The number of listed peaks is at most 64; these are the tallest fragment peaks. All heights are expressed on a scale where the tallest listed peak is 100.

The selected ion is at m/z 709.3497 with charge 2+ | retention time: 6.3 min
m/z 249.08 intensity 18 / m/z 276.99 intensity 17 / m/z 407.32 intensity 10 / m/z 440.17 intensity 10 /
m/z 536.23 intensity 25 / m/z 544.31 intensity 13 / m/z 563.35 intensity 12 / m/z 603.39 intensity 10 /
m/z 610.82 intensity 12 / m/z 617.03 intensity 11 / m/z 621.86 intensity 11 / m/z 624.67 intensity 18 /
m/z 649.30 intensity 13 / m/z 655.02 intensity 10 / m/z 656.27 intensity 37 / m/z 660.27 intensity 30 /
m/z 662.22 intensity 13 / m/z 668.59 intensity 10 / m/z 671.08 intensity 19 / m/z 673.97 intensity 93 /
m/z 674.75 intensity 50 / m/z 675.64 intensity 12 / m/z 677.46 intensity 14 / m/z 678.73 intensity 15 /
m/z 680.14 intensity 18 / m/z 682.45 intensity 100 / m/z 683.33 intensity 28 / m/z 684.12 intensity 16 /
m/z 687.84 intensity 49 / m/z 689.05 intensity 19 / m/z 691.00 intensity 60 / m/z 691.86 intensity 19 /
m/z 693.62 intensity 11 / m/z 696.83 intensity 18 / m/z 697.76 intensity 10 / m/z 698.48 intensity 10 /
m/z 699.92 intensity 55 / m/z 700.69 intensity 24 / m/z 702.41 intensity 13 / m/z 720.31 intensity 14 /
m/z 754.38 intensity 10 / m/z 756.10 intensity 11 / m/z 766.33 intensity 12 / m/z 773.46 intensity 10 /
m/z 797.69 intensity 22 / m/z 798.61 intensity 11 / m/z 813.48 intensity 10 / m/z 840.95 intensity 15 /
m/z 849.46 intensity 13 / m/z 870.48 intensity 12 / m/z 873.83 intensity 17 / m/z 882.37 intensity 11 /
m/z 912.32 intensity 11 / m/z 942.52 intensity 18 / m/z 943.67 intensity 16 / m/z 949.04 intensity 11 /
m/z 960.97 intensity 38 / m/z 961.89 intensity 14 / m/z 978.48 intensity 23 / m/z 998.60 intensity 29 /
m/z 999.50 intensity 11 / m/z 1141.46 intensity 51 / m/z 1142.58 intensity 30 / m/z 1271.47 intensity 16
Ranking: {"FEYEEALELFK": 0.99}
Precursor error: +2.5 ppm
Explained intensity: 24%
Cleavages seen: 8 of 10
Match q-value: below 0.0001
Organism: Eubacterium limosum
Precursor neutral mass: 1416.685 Da
Order taken from the database: F1-E2, L9-F10
Interpreted peaks:
mz,ion
699.92,precursor-H2O²⁺
1141.46,y9
1142.58,y9 13C
536.23,y4
978.48,y8
680.14,b5-H2O
249.08,a2
276.99,b2
1271.47,b10
720.31,y6
849.46,y7
649.30,y5
882.37,b7
440.17,b3
407.32,y3

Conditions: Derived from Eubacterium limosum. Proteins were cut into peptides with trypsin. For these measurements the instrument was Orbitrap Fusion. The fragment scans are low resolution (about ±0.5 m/z).